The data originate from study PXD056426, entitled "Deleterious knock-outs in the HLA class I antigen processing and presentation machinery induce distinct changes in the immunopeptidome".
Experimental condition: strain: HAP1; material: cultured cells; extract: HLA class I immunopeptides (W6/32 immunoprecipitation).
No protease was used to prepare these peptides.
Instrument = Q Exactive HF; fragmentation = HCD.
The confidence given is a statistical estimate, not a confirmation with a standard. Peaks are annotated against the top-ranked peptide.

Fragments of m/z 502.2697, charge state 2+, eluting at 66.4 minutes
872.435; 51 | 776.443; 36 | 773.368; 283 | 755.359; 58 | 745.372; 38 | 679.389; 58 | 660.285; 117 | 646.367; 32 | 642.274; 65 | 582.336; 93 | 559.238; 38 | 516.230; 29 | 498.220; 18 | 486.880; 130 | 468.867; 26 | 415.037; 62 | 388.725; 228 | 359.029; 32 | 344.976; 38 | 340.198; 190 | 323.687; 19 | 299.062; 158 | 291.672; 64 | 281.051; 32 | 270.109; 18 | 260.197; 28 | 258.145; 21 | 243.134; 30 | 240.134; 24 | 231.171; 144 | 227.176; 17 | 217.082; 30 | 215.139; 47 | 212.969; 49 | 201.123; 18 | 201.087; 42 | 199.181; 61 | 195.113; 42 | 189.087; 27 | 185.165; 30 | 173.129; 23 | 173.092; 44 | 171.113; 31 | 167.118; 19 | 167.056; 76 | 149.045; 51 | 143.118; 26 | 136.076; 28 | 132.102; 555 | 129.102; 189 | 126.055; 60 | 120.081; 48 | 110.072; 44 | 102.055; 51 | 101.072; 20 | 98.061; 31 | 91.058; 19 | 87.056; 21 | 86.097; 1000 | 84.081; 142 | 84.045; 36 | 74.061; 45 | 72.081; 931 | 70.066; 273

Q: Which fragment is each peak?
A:
132.102  y_1 +L
231.171  y_2 +V
258.145  b_2 +KE
559.238  b_5 +GED
660.285  b_6 +T
773.368  b_7 +L
872.435  b_8 +V
240.134  b_2-H2O
642.274  b_6-H2O
755.359  b_7-H2O
745.372  a_7
189.087  int DT-CO
215.139  int TL
217.082  int DT
72.081  V immonium
74.061  T immonium
84.045  E-H2O immonium
84.081  K-NH3 immonium
86.097  L/I immonium
102.055  E immonium

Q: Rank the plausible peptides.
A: KEGEDTLVL
Match probability: 0.99

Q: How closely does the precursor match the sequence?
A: Compared with the calculated m/z (502.2689), the error amounts to +1.5 ppm.

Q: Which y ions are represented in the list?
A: y1 and y2.

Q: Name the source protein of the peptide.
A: tRNA (32-2'-O)-methyltransferase regulator THADA (THADA, Q6YHU6), residues 1924 to 1932.

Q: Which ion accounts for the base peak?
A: That's L/I immonium at m/z 86.097, in other words the immonium ion of leucine or isoleucine.